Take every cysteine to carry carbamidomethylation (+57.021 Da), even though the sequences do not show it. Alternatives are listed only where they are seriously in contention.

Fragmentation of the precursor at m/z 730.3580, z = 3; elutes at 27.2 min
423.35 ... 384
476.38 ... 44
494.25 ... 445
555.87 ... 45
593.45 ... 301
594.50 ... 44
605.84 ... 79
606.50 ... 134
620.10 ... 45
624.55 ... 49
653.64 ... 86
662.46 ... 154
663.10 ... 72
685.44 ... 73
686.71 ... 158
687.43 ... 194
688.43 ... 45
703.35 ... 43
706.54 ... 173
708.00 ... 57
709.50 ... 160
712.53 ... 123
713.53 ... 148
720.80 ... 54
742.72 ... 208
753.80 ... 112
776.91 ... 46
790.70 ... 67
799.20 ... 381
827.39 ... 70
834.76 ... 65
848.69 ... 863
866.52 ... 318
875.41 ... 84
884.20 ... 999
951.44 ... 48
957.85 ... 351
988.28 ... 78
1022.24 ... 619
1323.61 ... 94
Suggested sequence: DVMQNHLLQMLCLVAM(ox)EK [0.99]
PTMs: oxidation on M16
Elemental formula: C92H157N25O28S4
Calculated monoisotopic mass: 2188.0513 Da
Mass error: +0.4 ppm
Organism: Homo sapiens
Precursor neutral mass: 2188.052 Da
Assigned peaks: 423.35 (y3) | 494.25 (y4) | 555.87 (y9++) | 593.45 (y5) | 594.50 (y5 isotope) | 605.84 (b10++) | 620.10 (y10++) | 662.46 (b11++) | 706.54 (y6) | 742.72 (b12++) | 799.20 (b13++) | 848.69 (b14++) | 866.52 (y7) | 875.41 (b15-H2O++ or b15-NH3++) | 884.20 (b15++) | 951.44 (b8) | 957.85 (b16++) | 988.28 (y16++) | 1022.24 (b17++) | 1323.61 (b11)

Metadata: The specimen is from Homo sapiens. The protease used was trypsin. Setup: LTQ Orbitrap, CID. Expect fragment mass errors of up to 0.5 m/z.